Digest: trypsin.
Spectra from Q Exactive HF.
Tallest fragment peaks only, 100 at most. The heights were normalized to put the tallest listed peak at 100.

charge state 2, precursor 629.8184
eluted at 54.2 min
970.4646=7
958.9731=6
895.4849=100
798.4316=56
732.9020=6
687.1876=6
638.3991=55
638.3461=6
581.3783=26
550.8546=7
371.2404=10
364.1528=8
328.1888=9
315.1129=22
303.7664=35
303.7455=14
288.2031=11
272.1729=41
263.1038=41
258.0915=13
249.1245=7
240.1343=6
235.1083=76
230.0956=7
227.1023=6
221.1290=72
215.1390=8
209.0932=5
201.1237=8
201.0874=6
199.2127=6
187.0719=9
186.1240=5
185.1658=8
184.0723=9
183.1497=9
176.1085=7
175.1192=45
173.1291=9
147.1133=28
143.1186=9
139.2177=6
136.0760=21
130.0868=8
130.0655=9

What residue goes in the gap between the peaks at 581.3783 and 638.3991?
Between the peaks lies a gap of 57.0208, matching glycine (G), for which the residue mass is 57.0215.

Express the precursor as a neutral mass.
M = (m/z − 1.00728) × 2 = 1257.622 Da.

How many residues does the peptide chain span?
It has 11 residues.

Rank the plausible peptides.
DFTPC(+57.02)GPIVPR (secure, 99%)

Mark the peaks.
175.1192 -> y1+, 221.1290 -> internal FT-CO, 230.0956 -> internal PC(+57.02)-CO, 235.1083 -> a2+, 249.1245 -> internal FT, 258.0915 -> internal PC(+57.02), 263.1038 -> b2+, 272.1729 -> y2+, 315.1129 -> internal PC(+57.02)G, 364.1528 -> b3+, 371.2404 -> y3+, 581.3783 -> y5+, 638.3991 -> y6+, 798.4316 -> y7+, 895.4849 -> y8+